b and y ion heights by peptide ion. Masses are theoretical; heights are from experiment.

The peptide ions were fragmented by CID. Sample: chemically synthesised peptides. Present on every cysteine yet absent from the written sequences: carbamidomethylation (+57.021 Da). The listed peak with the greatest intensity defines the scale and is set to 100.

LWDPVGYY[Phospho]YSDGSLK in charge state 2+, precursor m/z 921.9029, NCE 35
300.171,5.0 b2
347.229,1.0 y3
404.250,4.0 y4
415.198,18.0 b3
506.705,12.0 y8 2+
512.250,4.0 b4
519.277,3.0 y5
588.236,1.0 y9 2+
606.309,3.0 y6
611.319,14.0 b5
666.281,1.0 y11 2+
668.340,7.0 b6
714.808,100.0 y12 2+
769.373,2.0 y7
772.321,25.0 y13 2+
831.404,22.0 b7
865.361,11.0 y14 2+
1012.402,27.0 y8
1175.466,16.0 y9
1232.487,41.0 y10
1237.497,5.0 b9
1324.529,2.0 b10
1331.556,3.0 y11
1428.608,40.0 y12
1439.556,3.0 b11
1543.635,19.0 y13
1583.609,1.0 b13
1696.693,2.0 b14

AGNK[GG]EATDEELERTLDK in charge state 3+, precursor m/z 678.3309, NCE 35
243.109,2.0 b3
262.140,4.0 y2
316.690,7.0 y5 2+
343.167,4.0 b6 2+
375.224,3.0 y3
381.211,2.0 y6 2+
437.753,8.0 y7 2+
451.204,2.0 b8 2+
476.271,3.0 y4
485.247,10.0 b4
502.275,6.0 y8 2+
515.725,2.0 b9 2+
566.796,32.0 y9 2+
580.247,2.0 b10 2+
614.289,12.0 b5
624.309,12.0 y10 2+
632.373,14.0 y5
636.789,11.0 b11 2+
674.833,1.0 y11 2+
685.326,3.0 b6
701.310,4.0 b12 2+
710.352,47.0 y12 2+
761.415,5.0 y6
774.873,100.0 y13 2+
779.361,2.0 b13 2+
786.374,3.0 b7
829.884,5.0 b14 2+
874.499,15.0 y7
886.427,12.0 b15 2+
895.942,46.0 y14 2+
901.401,9.0 b8
943.940,10.0 b16 2+
952.963,14.0 y15 2+
1003.542,4.0 y8
1030.444,3.0 b9
1132.584,2.0 y9
1159.486,1.0 b10

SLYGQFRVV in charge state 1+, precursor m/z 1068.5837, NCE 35
364.187,2.0 b3
373.256,3.0 y3
421.208,2.0 b4
520.324,6.0 y4
549.267,5.0 b5
648.383,2.0 y5
696.335,7.0 b6
705.404,7.0 y6
852.436,100.0 b7
868.468,7.0 y7
951.505,26.0 b8
981.552,3.0 y8

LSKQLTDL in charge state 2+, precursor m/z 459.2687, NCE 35
132.102,3.0 y1
201.123,43.0 b2
229.142,6.0 b4 2+
247.129,32.0 y2
329.218,3.0 b3
336.208,2.0 b6 2+
348.177,27.0 y3
359.211,11.0 y6 2+
393.721,70.0 b7 2+
402.727,5.0 y7 2+
570.361,38.0 b5
589.319,7.0 y5
671.409,38.0 b6
717.414,100.0 y6
786.436,38.0 b7
804.446,33.0 y7

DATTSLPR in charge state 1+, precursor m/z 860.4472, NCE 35
272.172,3.0 y2
385.256,2.0 y3
472.288,2.0 y4
573.336,1.0 y5
589.283,3.0 b6
674.383,3.0 y6
745.420,100.0 y7

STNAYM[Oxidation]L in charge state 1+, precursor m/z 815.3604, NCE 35
279.137,18.0 y2
303.130,2.0 b3
374.167,13.0 b4
442.201,54.0 y3
513.238,13.0 y4
537.230,64.0 b5
627.281,32.0 y5
684.266,100.0 b6

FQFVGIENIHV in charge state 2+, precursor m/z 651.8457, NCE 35
255.145,4.0 y2
276.134,56.0 b2
362.703,2.0 y6 2+
368.229,4.0 y3
391.214,3.0 y7 2+
423.203,52.0 b3
482.272,21.0 y4
514.282,10.0 y9 2+
522.271,38.0 b4
578.311,6.0 y10 2+
579.293,29.0 b5
593.306,37.0 b10 2+
611.315,42.0 y5
692.377,17.0 b6
724.399,16.0 y6
781.420,98.0 y7
821.419,12.0 b7
880.489,49.0 y8
1027.557,100.0 y9
1048.546,4.0 b9
1185.605,2.0 b10

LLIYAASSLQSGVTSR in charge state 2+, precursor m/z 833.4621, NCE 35
262.151,6.8 y2
340.259,4.5 b3
363.199,27.3 y3
462.267,13.6 y4
503.323,9.1 b4
511.267,4.5 y10 2+
519.289,52.3 y5
546.786,13.6 y11 2+
574.360,18.2 b5
582.304,6.8 y12 2+
606.321,56.8 y6
645.397,52.3 b6
663.836,18.2 y13 2+
720.378,36.4 y14 2+
732.429,22.7 b7
734.379,100.0 y7
776.920,9.1 y15 2+
819.461,11.4 b8
847.463,65.9 y8
932.545,52.3 b9
934.495,54.5 y9
1021.527,45.5 y10
1060.604,22.7 b10
1092.564,36.4 y11
1147.636,43.2 b11
1163.601,50.0 y12
1204.657,9.1 b12
1303.726,50.0 b13
1326.665,15.9 y13
1404.773,11.4 b14
1439.749,4.5 y14
1491.805,9.1 b15

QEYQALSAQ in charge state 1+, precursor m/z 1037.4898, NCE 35
418.230,1.1 y4
421.172,5.6 b3
489.267,7.9 y5
549.230,5.6 b4
617.325,7.9 y6
620.267,15.7 b5
733.352,47.2 b6
780.389,20.2 y7
820.384,42.7 b7
891.421,100.0 b8
909.431,1.1 y8

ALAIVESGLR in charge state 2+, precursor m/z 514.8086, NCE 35
175.119,4.0 y1
185.128,16.0 b2
256.166,28.0 b3
281.153,11.0 y5 2+
288.203,5.0 y2
330.687,2.0 y6 2+
345.224,24.0 y3
369.250,30.0 b4
387.229,3.0 y7 2+
422.748,16.0 y8 2+
432.257,21.0 y4
468.318,25.0 b5
479.290,4.0 y9 2+
561.299,47.0 y5
597.361,13.0 b6
660.367,100.0 y6
684.393,31.0 b7
741.414,5.0 b8
773.452,31.0 y7
844.489,45.0 y8
854.498,6.0 b9

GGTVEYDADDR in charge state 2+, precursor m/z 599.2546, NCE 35
216.098,3.0 b3
290.146,13.0 y2
315.166,11.0 b4
405.173,11.0 y3
442.175,1.0 y7 2+
444.209,19.0 b5
476.210,15.0 y4
491.709,7.0 y8 2+
542.233,14.0 y9 2+
570.744,2.0 y10 2+
591.237,38.0 y5
607.272,3.0 b6
722.299,7.0 b7
754.300,82.0 y6
793.336,7.0 b8
883.343,100.0 y7
908.363,10.0 b9
982.411,8.0 y8
1023.390,2.0 b10

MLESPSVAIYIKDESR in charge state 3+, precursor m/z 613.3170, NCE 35
245.132,8.0 b2
262.151,1.0 y2
374.174,4.0 b3
461.206,2.0 b4
547.796,1.0 y9 2+
597.330,2.0 y10 2+
689.372,17.0 y12 2+
732.888,26.0 y13 2+
788.900,11.0 b14 2+
797.410,100.0 y14 2+
853.952,19.0 y15 2+

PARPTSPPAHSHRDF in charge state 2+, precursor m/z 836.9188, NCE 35
325.198,5.0 b3
610.331,2.0 b6
661.305,3.0 y5
674.823,3.0 y12 2+
696.866,11.0 b13 2+
752.874,2.0 y13 2+
754.379,100.0 b14 2+
788.392,18.0 y14 2+
798.364,4.0 y6
875.473,3.0 b9
1012.532,4.0 b10
1063.507,12.0 y9
1099.564,3.0 b11
1150.539,3.0 y10
1236.623,6.0 b12
1251.587,1.0 y11
1348.639,15.0 y12